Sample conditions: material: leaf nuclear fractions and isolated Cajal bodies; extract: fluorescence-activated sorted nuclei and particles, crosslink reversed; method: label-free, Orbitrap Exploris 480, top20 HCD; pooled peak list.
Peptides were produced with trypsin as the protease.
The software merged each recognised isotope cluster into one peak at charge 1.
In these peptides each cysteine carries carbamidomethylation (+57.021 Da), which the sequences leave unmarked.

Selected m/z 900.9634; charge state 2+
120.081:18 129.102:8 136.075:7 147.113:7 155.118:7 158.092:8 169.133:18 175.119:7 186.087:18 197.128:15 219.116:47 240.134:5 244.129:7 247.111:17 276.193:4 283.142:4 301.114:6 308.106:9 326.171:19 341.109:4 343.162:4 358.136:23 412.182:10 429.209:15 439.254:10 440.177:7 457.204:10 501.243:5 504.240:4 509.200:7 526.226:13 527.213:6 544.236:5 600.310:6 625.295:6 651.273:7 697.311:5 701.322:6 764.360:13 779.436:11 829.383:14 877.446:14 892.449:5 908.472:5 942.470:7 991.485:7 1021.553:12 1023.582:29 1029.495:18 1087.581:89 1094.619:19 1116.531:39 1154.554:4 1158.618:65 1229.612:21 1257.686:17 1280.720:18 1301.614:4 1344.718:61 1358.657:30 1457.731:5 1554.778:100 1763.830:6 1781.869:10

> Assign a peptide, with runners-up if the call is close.
NADGVSVAPLLLM[Oxidation]NQDK - confident, 99%

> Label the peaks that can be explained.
{"y(1)-H2O": 129.102, "y(1)": 147.113, "a(2)": 158.092, "b(2)": 186.087, "y(2)-H2O": 244.129, "b(3)": 301.114, "b(4)-NH3": 341.109, "internal ADGV": 343.162, "b(4)": 358.136, "a(5)": 429.209, "b(5)-NH3": 440.177, "b(5)": 457.204, "y(4)": 504.240, "b(6)-H2O": 526.226, "b(6)-NH3": 527.213, "b(6)": 544.236, "b(7)-H2O": 625.295, "y(5)": 651.273, "b(8)-NH3": 697.311, "y(6)": 764.360, "y(7)": 877.446, "prec-NH3^2+": 892.449, "y(9)-CH4SO": 1023.582, "y(9)": 1087.581, "y(10)-CH4SO": 1094.619, "y(10)": 1158.618, "y(11)": 1257.686, "y(12)-CH4SO": 1280.720, "y(12)": 1344.718}

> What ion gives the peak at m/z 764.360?
m/z: 764.360 | Ion: y(6) | Description: the last 6 residues (LMNQDK), charge 1+

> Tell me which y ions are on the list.
y1, y4, y5, y6, y7, y9, y10, y11 and y12.

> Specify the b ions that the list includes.
b2, b3, b4, b5 and b6.

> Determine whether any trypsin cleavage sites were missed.
Missed cleavages: none.